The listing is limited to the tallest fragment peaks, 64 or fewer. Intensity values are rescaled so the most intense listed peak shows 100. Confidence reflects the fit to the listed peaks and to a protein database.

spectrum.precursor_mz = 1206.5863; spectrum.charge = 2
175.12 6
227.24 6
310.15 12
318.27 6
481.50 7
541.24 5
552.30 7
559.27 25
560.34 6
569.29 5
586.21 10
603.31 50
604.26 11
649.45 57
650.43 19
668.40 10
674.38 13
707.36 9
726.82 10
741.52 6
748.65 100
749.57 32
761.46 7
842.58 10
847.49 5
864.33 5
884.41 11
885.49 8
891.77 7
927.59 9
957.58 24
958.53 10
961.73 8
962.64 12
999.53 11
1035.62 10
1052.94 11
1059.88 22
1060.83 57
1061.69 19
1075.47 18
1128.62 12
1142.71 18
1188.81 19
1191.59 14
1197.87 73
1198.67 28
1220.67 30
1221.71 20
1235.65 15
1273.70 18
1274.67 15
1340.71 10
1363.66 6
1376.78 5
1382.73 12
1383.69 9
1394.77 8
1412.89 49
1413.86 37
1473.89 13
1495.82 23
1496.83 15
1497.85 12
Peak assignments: 318.27 -> y3, 541.24 -> b5-H2O, 559.27 -> b5, 560.34 -> b5 13C, 586.21 -> y6-NH3, 603.31 -> y6, 604.26 -> y6 13C, 674.38 -> y7, 761.46 -> y8, 842.58 -> b8, 927.59 -> y18^2, 957.58 -> b9, 958.53 -> b9 13C, 1035.62 -> y20^2, 1128.62 -> b11, 1142.71 -> y22^2, 1197.87 -> precursor-H2O^2, 1376.78 -> b13-H2O, 1394.77 -> b13
Proposed peptide: KTLTDGLLDGNHEQESAPSTNGK
Confidence in the match: confident, 99%
Molecular formula: C99H162N30O40 | Monoisotopic mass: 2411.1565 Da | Precursor mass error: +0.7 ppm | Source protein: Liprin-alpha 1 (Ppfia1, B8QI33) | Protein positions: 214-236 | Protein's organism: Mus musculus | Observed mass: 2411.158 Da

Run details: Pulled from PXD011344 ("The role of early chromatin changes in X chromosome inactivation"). In terms of species, the sample is from Mus musculus. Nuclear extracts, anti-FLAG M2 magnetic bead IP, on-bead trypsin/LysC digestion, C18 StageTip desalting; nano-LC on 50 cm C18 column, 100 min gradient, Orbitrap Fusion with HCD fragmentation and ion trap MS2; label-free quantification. The sample: strain: TX1072 female embryonic stem cell line or derived clone; material: embryonic stem cell nuclear extract; extract: anti-FLAG immunoprecipitation, on-bead digest. Peptides were generated by digestion with trypsin. Acquisition: HCD on Orbitrap Fusion. Fragment masses are of low resolution, good to about 0.5 m/z.